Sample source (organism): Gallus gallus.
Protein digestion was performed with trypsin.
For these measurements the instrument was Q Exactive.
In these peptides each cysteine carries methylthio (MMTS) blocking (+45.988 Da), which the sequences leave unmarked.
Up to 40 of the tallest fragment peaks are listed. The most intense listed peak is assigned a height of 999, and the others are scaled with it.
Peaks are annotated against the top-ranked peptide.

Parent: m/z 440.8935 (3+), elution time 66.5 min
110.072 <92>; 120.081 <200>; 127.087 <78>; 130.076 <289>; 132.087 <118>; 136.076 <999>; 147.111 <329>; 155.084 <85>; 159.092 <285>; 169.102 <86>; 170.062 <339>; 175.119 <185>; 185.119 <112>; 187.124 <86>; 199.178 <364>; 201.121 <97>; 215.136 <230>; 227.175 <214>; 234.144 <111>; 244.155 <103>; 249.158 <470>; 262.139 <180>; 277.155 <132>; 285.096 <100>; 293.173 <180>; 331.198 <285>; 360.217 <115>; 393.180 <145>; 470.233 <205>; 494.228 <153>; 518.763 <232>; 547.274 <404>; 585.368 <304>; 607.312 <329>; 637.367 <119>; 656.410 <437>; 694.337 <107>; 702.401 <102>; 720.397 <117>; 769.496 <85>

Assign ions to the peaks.
y(1) 175.119; y(3)^2 185.119; y(6)^2 360.217; y(8)^2 470.233; y(9)^2 518.763; y(10)^2 547.274; y(6)-NH3 702.401

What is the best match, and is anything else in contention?
1) GGLGPCAPPRPPR (prob. 99%)